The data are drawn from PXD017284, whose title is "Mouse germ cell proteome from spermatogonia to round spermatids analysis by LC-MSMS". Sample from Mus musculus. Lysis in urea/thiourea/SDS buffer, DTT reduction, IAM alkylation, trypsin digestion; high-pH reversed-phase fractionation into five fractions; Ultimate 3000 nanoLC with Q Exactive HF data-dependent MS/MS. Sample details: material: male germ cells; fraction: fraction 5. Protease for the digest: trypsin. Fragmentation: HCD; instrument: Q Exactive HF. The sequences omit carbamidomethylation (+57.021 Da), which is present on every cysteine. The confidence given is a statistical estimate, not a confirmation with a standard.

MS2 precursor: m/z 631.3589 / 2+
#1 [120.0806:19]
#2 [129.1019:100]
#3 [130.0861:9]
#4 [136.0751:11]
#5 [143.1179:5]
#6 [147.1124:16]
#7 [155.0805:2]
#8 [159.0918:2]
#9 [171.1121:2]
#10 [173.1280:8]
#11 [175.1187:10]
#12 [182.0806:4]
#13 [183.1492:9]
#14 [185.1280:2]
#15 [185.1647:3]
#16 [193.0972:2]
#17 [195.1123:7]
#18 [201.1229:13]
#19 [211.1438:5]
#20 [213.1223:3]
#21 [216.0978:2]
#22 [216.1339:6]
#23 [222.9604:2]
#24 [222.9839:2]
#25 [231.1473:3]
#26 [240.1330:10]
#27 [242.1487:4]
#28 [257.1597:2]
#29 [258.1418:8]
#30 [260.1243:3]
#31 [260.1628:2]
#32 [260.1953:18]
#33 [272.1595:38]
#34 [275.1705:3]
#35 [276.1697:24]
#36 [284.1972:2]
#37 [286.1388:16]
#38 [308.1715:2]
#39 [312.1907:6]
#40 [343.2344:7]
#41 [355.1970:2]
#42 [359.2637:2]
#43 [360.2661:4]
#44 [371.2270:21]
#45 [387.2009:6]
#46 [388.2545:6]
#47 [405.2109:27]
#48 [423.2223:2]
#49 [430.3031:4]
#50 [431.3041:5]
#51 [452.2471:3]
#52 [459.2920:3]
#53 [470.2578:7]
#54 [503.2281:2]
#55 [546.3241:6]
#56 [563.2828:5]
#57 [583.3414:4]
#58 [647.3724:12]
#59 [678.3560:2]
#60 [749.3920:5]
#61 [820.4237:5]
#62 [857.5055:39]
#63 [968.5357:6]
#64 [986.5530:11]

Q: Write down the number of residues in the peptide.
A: 11 residues long.

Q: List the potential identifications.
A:
- FKEPITSALQK (confidence 0.99)

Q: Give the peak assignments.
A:
120.0806,F immonium
129.1019,y1-H2O
130.0861,y1-NH3
147.1124,y1
257.1597,y2-H2O
258.1418,y2-NH3
260.1243,TSA internal
272.1595,SAL internal
275.1705,y2
276.1697,b2
312.1907,PIT internal
355.1970,KEP internal
371.2270,y3-NH3
387.2009,b3-H2O
388.2545,y3
405.2109,b3
459.2920,y4
470.2578,PITSA internal
546.3241,y5
583.3414,PITSAL internal
647.3724,y6
857.5055,y8
968.5357,y9-H2O
986.5530,y9

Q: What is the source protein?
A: PACRG-like protein (Pacrgl, Q9D3X5), residues 213 to 223.